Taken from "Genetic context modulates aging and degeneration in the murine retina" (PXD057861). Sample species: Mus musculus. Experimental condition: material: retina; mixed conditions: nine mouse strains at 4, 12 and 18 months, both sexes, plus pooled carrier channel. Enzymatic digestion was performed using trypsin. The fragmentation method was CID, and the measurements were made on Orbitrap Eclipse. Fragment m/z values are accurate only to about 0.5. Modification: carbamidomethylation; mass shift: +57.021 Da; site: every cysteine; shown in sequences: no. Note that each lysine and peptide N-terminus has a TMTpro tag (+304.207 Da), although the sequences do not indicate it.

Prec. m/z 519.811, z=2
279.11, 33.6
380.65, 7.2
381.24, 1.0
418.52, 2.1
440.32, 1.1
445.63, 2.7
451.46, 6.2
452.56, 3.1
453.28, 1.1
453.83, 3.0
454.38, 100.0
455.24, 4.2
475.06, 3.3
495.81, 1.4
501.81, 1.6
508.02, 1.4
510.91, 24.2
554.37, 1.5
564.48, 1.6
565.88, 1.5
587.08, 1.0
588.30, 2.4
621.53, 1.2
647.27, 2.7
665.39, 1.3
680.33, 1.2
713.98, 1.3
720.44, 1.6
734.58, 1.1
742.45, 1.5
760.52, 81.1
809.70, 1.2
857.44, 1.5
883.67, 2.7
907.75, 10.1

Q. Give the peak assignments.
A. 279.11 y2 +FL | 418.52 b1 +L | 647.27 b4 +GDG | 760.52 b5 +L | 907.75 b6 +F | 510.91 precursor-H2O²⁺

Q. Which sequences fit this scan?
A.
- LGDGLFL - near certain

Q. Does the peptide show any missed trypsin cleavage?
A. There are none.